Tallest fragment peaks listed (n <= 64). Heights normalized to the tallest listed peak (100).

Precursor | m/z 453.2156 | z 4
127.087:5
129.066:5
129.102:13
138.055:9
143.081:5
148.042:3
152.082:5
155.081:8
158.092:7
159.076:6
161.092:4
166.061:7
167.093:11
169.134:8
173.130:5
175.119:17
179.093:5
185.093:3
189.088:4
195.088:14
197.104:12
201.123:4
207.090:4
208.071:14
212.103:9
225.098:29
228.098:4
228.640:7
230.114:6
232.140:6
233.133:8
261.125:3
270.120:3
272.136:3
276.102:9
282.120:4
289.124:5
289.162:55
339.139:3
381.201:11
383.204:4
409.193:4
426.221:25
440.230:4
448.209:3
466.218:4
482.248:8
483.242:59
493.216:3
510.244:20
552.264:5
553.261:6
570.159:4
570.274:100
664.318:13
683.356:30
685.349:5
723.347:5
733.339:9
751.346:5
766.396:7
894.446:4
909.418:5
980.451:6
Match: SHREPGSTGAM(+15.99)ISGHGGR
Match probability: 99%
Also possible: -
Modifications: oxidation on M11
Formula: C71H116N28O26S
Calculated monoisotopic mass: 1808.8336 Da
Error: -0.2 ppm
Explained intensity: 82%
Bonds covered: 14 of 17
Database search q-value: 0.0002
Precursor neutral mass: 1808.833 Da
Stretches of unproven order: S1-H2, P5-G6, T8-G9
What each peak is: y6 570.274, y5 483.242, y3 289.162, y7 683.356, b2 225.098, y4 426.221, b4 510.244, y1 175.119, int GH 195.088, b6 664.318, a2 197.104, int GH-CO 167.093, b3 381.201, int GAM(+15.99) 276.102, b7-H2O 733.339, int TGA-H2O 212.103, a4 482.248, int PG 155.081, int M(+15.99)I-CO 233.133, y8-CH4SO 766.396, y1-NH3 158.092, y2 232.140, int TGA 230.114, int TG 159.076, b10 980.451, b7 751.346, int GA 129.066, y6-H2O 552.264, int PG-CO 127.087, int IS-CO 173.130, b9 909.418, int IS 201.123, int ST 189.088, int SGH 282.120, y5-NH3 466.218, int REP 383.204, y4-NH3 409.193, int ST-CO 161.092, b2-H2O 207.090, int M(+15.99)I 261.125, y3-NH3 272.136, b4-NH3 493.216, int SGHG 339.139

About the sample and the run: The proteins were cleaved with trypsin. The instrument was Q Exactive HF, and the fragmentation method was HCD.